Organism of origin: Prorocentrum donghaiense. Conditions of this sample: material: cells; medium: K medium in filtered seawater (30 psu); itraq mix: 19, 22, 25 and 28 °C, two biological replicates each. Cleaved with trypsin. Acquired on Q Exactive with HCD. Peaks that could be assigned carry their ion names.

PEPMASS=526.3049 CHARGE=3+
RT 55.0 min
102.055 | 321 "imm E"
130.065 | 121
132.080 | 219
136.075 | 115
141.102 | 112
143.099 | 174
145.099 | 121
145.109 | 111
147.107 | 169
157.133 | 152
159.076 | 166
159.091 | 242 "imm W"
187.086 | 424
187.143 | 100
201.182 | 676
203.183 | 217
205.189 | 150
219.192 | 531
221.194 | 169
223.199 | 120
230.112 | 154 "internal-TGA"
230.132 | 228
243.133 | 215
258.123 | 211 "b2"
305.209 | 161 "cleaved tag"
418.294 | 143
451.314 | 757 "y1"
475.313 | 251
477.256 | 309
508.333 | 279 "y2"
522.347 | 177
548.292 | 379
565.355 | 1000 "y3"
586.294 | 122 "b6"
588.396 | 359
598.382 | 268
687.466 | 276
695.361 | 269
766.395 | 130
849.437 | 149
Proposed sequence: AWTGAVLEAIGGK(itraq8)
Match confidence: 75%
Also possible: none found
Neutral mass: 1575.893 Da